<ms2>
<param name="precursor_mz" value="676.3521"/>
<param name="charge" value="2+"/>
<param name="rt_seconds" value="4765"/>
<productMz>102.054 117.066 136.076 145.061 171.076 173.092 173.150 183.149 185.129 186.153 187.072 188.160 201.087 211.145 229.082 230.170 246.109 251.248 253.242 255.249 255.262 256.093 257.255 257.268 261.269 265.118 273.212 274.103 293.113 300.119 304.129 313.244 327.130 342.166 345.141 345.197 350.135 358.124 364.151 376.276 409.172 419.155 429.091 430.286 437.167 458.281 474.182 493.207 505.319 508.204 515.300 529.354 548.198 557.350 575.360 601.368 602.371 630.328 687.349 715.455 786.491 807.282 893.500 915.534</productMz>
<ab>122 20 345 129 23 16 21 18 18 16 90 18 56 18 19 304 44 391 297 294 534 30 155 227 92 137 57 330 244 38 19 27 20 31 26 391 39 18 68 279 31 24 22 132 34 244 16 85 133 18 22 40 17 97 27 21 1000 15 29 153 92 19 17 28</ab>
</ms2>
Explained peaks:
376.276 y1
505.319 y2
602.371 y3
715.455 y4
786.491 y5
915.534 y6
145.061 b2
274.103 b3
437.167 b4
256.093 b3-H2O
419.155 b4-H2O
548.198 b5-H2O
117.066 a2
246.109 a3
409.172 a4
350.135 internal GEY
364.151 internal YEA
102.054 Imm-E
136.076 Imm-Y
230.170 tag ion
Putative peptide: SGEYEALPEK[TMT6plex] (confident, 99%)
Modifications: a TMT 6/10/11-plex tag on K10
Calculated monoisotopic mass: 1350.6870 Da
Explained intensity: 44%
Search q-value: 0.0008
From protein: Formimidoyltransferase-cyclodeaminase (A0A3Q2GP33)
Position in protein: 143-152

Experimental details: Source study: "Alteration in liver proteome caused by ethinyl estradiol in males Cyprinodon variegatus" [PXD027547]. Material from Cyprinodon variegatus was analysed. Conditions of this sample: run type: fraction series; material: liver; sex: male; TMT mix: 5 ethinyl estradiol 100 ng/L pools and 5 solvent control (DMSO) pools; time: 7 days exposure. Digestion: trypsin. The spectra were recorded on LTQ Orbitrap Elite.